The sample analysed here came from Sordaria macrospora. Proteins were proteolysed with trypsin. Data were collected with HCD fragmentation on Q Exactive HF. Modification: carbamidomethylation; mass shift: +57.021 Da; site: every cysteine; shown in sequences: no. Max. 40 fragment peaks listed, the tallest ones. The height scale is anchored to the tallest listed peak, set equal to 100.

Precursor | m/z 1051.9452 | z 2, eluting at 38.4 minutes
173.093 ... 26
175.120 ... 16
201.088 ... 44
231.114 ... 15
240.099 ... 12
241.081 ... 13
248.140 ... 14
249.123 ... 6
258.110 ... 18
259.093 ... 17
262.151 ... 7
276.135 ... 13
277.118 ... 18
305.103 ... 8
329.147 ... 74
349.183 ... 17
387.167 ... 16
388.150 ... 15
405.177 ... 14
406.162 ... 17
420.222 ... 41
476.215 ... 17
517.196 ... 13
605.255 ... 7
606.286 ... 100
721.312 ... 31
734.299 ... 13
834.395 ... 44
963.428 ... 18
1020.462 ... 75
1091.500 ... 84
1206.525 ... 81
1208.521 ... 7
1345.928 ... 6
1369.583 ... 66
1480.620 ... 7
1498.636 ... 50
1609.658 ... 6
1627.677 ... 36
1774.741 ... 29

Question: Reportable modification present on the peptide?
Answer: No, nothing to report.

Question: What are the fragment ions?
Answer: 606.286 = y6, 1091.500 = y11, 1206.525 = y12, 1020.462 = y10, 329.147 = b3, 1369.583 = y13, 1498.636 = y14, 201.088 = b2, 834.395 = y8, 420.222 = y4, 1627.677 = y15, 721.312 = y7, 1774.741 = y16, 173.093 = a2, 258.110 = internal EQ, 963.428 = y9, 277.118 = internal FE, 349.183 = y3, 406.162 = internal FEE, 259.093 = internal EE, 476.215 = b4, 175.120 = y1, 387.167 = internal EQF-H2O, 388.150 = internal FEE-H2O, 248.140 = internal QF-CO, 405.177 = internal EQF, 276.135 = internal QF, 734.299 = b6, 241.081 = internal EE-H2O, 240.099 = internal EQ-H2O, 1480.620 = y14-H2O, 262.151 = y2, 605.255 = b5, 1609.658 = y15-H2O, 249.123 = internal FE-CO

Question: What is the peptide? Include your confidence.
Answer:
* AEQFEEYDAGELDGEASSR (very high, 99%)

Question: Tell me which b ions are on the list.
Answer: b2, b3, b4, b5 and b6.

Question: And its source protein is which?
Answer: ENTH domain-containing protein (SMACR_01405, A0A8S8ZQG7), residues 181 to 199.

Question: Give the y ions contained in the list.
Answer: y1, y2, y3, y4, y6, y7, y8, y9, y10, y11, y12, y13, y14, y15 and y16.